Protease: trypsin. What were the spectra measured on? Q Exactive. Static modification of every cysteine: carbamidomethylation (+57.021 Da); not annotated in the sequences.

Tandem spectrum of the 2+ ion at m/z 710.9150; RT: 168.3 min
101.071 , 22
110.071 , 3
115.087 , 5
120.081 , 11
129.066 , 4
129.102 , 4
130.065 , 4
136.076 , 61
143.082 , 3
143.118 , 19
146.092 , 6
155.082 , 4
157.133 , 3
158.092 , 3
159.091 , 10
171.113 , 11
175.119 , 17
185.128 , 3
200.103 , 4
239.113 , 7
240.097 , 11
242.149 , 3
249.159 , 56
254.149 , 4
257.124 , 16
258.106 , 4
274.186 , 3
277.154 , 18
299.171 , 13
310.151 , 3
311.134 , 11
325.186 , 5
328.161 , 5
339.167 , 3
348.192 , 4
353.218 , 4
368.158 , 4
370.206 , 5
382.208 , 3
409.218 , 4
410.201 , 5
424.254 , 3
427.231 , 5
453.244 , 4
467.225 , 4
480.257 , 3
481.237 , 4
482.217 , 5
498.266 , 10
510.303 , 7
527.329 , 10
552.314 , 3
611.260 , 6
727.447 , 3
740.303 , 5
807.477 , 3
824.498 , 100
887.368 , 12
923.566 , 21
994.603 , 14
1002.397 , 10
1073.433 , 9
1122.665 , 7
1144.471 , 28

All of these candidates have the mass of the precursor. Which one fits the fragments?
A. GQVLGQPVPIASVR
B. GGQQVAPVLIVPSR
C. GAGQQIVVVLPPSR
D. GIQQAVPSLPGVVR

GIQQAVPSLPGVVR, option D.

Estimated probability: 99%
Fragment ions: 175.119: y1; 274.186: y2; 527.329: y5; 727.447: y7; 824.498: y8; 923.566: y9; 994.603: y10; 1122.665: y11; 171.113: b2; 299.171: b3; 427.231: b4; 498.266: b5; 158.092: y1-NH3; 510.303: y5-NH3; 807.477: y8-NH3; 409.218: b4-H2O; 410.201: b4-NH3; 480.257: b5-H2O; 481.237: b5-NH3; 143.118: a2; 254.149: internal-PGV; 328.161: internal-QQA; 353.218: internal-PGVV; 370.206: internal-IQQ; 101.071: Q immonium
Looks chimeric with: YIAADFEECFR, charge 2, m/z 710.81; its peaks: 277.154: b2; 348.192: b3; 482.217: y3; 611.260: y4; 740.303: y5; 887.368: y6; 1002.397: y7; 1073.433: y8; 1144.471: y9